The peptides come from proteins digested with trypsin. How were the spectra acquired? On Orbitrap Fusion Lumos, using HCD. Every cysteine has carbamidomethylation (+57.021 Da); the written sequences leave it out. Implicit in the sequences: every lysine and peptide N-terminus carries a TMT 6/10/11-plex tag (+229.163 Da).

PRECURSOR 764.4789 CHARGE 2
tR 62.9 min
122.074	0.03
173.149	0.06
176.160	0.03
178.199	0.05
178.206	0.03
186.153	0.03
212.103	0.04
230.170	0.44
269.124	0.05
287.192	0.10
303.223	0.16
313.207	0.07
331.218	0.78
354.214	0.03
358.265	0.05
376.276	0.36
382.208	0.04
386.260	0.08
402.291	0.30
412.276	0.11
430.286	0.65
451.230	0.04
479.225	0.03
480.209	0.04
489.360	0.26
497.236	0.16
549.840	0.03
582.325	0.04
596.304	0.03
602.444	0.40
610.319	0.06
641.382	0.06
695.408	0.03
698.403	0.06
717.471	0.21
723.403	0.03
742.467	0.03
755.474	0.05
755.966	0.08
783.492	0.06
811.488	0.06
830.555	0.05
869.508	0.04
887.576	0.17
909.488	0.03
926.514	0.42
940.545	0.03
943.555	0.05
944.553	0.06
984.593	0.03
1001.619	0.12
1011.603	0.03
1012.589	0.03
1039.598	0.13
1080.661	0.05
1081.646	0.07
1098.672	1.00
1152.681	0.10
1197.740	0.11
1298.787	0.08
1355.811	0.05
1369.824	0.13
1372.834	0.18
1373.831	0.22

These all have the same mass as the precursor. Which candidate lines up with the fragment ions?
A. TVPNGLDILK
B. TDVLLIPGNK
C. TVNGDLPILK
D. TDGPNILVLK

A: TVPNGLDILK. Matched b and y ions per candidate: 18 for A, 4 for B, 11 for C and 7 for D.

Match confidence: confident, 99%
Ion assignments:
  212.103 int. PN
  230.170 whole tag
  269.124 int. PNG
  303.223 a1
  331.218 b1
  358.265 y1-H2O
  376.276 y1
  382.208 int. PNGL
  402.291 a2
  412.276 b2-H2O
  430.286 b2
  489.360 y2
  497.236 int. PNGLD
  549.840 y8++
  602.444 y3
  610.319 int. PNGLDI
  641.382 b4
  698.403 b5
  717.471 y4
  755.474 prec-H2O++
  755.966 prec-NH3++
  783.492 a6
  811.488 b6
  830.555 y5
  887.576 y6
  909.488 b7-NH3
  926.514 b7
  984.593 y7-NH3
  1001.619 y7
  1011.603 a8
  1039.598 b8
  1080.661 y8-H2O
  1081.646 y8-NH3
  1098.672 y8
  1152.681 b9
  1197.740 y9